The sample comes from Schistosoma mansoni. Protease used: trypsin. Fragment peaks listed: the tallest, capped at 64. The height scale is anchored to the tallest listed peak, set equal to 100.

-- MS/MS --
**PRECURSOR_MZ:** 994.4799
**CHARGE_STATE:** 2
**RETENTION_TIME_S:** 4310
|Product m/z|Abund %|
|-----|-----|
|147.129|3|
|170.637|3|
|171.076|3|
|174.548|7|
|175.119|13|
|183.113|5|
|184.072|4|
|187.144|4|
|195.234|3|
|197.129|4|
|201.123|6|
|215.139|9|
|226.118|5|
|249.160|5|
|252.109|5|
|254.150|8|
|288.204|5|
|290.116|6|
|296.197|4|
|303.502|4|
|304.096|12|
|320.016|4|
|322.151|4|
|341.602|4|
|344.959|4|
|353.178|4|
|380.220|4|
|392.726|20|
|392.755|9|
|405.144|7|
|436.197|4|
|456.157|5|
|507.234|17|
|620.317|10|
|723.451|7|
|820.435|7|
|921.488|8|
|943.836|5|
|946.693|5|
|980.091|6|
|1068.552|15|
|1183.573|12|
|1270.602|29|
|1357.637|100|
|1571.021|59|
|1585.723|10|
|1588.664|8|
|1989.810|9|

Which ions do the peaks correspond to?
175.119: y(1) | 436.197: y(3) | 507.234: y(4) | 620.317: y(5) | 820.435: y(7) | 921.488: y(8) | 1068.552: y(9) | 1183.573: y(10) | 1270.602: y(11) | 1357.637: y(12) | 215.139: b(2) | 197.129: b(2)-H2O | 254.150: b(3)-H2O | 187.144: a(2) | 183.113: int. IS-H2O | 201.123: int. IS | 290.116: int. TGM | 304.096: int. GMD | 405.144: int. TGMD

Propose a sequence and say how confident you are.
ITGMDISSDFTTVLAC(cam)TR
Assignment confidence: very high